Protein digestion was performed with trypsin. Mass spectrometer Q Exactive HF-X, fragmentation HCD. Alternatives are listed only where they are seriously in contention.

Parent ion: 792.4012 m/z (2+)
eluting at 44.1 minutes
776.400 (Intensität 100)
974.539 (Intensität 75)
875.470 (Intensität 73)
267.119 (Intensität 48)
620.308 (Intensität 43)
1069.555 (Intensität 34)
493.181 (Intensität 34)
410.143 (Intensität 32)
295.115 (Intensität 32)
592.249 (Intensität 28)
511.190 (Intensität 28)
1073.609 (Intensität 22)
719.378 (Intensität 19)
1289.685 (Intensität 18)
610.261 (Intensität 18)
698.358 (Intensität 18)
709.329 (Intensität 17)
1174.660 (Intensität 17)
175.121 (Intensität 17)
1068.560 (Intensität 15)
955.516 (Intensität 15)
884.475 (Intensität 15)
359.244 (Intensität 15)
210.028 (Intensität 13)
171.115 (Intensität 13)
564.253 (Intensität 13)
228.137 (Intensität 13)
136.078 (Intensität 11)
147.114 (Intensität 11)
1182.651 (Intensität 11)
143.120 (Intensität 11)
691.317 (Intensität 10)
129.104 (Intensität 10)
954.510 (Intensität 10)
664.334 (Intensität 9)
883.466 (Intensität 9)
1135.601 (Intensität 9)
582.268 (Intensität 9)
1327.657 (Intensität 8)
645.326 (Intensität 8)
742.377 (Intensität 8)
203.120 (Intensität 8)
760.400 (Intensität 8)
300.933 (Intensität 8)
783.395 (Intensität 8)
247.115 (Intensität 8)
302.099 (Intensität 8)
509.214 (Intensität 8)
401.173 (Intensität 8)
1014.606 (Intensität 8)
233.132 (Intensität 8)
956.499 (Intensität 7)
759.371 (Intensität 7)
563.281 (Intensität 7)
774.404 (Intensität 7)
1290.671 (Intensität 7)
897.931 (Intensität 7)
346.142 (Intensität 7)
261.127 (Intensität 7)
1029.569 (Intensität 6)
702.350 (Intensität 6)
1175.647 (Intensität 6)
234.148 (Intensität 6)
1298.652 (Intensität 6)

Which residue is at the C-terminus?
Lysine, written K.

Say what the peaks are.
147.114 y1, 234.148 y2, 563.281 y5, 620.308 y6, 719.378 y7, 776.400 y8, 875.470 y9, 974.539 y10, 1073.609 y11, 1174.660 y12, 1289.685 y13, 295.115 b2, 410.143 b3, 511.190 b4, 610.261 b5, 709.329 b6, 129.104 y1-H2O, 702.350 y7-NH3, 759.371 y8-NH3, 346.142 b3-CH4SO, 493.181 b4-H2O, 592.249 b5-H2O, 691.317 b6-H2O, 267.119 a2, 582.268 a5, 760.400 precursor-CH4SO++, 783.395 precursor-H2O++

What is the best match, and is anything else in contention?
1. M[+15.9949]FDTVVVGVGNNTSK (almost certain)